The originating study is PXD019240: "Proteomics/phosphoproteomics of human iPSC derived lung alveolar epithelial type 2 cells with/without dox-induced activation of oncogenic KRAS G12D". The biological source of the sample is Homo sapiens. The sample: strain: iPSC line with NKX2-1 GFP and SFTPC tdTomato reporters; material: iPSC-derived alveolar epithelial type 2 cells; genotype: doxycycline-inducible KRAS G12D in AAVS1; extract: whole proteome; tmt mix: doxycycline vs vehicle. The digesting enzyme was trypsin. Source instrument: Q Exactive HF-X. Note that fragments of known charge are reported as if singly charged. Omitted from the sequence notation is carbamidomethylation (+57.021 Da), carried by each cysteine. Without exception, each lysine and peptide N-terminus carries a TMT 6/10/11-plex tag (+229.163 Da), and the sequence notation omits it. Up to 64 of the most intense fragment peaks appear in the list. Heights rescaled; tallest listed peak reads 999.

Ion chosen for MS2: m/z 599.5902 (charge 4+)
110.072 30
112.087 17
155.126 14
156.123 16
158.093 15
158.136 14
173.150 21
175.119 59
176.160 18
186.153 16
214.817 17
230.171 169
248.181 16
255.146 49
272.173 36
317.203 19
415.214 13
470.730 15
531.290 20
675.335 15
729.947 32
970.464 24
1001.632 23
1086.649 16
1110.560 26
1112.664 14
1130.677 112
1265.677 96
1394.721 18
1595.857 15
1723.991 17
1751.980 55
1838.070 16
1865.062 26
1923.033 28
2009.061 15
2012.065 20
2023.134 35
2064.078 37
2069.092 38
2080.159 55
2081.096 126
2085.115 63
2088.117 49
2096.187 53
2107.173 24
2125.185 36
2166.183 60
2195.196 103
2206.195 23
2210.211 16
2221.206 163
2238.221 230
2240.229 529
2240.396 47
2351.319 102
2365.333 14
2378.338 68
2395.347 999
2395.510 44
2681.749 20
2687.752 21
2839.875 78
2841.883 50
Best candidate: SSSSSQKDEKITGTPR
Match confidence: high
Next best: none
PTMs: only the fixed ones
Explained intensity: 43%
Cleavages seen: 8 of 15
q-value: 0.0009
Taxon: Homo sapiens
Precursor neutral mass: 2394.332 Da
Order not fixed by the main ion series: S2-D8, T12-G13
Annotated peaks: precursor at 2395.347, tag ion at 230.171, y8 at 1130.677, b8 at 1265.677, y1 at 175.119, b10 at 1751.980, y2-NH3 at 255.146, y2 at 272.173, b13 at 2023.134, b11 at 1865.062, b14-NH3 at 2107.173, y7 at 1001.632, y5 at 531.290, b1 at 317.203, b9 at 1394.721, a10 at 1723.991, imm(R-NH3) at 112.087, y1-NH3 at 158.093, y8-H2O at 1112.664